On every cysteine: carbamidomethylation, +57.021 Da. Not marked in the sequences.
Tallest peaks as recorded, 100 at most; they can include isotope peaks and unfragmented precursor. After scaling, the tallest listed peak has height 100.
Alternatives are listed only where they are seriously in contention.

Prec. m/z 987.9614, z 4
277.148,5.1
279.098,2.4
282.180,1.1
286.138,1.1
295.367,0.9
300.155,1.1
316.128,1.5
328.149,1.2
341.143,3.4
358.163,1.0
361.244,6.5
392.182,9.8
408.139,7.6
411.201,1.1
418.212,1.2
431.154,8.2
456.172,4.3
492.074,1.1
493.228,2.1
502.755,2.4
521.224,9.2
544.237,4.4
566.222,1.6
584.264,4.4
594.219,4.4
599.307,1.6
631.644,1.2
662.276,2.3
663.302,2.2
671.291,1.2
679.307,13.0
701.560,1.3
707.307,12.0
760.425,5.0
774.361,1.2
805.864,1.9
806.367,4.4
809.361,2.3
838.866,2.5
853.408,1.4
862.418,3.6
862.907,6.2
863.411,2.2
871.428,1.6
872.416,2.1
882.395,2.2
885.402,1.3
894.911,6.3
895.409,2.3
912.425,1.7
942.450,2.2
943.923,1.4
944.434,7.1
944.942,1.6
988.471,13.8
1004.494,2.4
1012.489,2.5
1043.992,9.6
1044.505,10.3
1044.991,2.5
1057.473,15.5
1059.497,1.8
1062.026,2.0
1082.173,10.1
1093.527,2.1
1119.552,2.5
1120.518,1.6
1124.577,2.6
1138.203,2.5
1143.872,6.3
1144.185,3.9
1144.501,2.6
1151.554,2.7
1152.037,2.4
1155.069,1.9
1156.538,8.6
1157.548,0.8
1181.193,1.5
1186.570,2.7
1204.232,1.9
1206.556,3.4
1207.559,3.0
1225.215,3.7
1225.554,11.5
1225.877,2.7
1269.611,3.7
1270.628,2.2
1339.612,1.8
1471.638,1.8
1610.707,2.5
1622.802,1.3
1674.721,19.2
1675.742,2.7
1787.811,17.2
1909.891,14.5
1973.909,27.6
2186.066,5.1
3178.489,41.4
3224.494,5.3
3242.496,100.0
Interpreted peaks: [(361.244, "y3"), (760.425, "y6"), (1004.494, "y8"), (502.755, "y8 2+"), (1206.556, "y10"), (809.361, "y13 2+"), (1674.721, "y14"), (1787.811, "y15"), (1973.909, "y17"), (1043.992, "y18 2+"), (2186.066, "y19"), (1093.527, "y19 2+"), (1186.570, "y21 2+"), (3242.496, "y30"), (392.182, "b3"), (521.224, "b4"), (707.307, "b5"), (882.395, "b16 2+"), (885.402, "y15-H2O 2+"), (3224.494, "y30-H2O"), (1909.891, "y34-NH3 2+"), (493.228, "a4"), (679.307, "a5"), (279.098, "int. YD"), (286.138, "int. ADV"), (300.155, "int. LAD"), (316.128, "int. EW"), (341.143, "int. PAGD"), (408.139, "int. YDE"), (431.154, "int. DEW"), (456.172, "int. PAGDD"), (584.264, "int. PAGDDK"), (594.219, "int. YDEW"), (1207.559, "y10 iso1")]
Rank 1: LYDEWPAGDDKSSLADVLSVIGM(+15.99)TYSDEDRQDTLK - highly likely, 90%
Modifications: oxidation on M23; Calculated monoisotopic mass: 3947.8259 Da; Error: -2.4 ppm; Share of listed intensity explained: 56%; Backbone bonds with an ion: 14 of 34; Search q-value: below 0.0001; Taxon: Sordaria macrospora; Stretches of unproven order: L1-D3, P6-L14, A15-D16, S19-V20, M23-Y25, S26-D27, E28-D29, R30-D32, T33-K35

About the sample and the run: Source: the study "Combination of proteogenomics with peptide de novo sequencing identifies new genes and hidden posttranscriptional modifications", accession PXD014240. The sample derives from Sordaria macrospora. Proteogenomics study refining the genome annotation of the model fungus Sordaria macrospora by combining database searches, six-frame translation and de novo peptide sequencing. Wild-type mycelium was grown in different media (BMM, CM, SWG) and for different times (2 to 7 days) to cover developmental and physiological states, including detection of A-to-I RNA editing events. Enzyme: trypsin.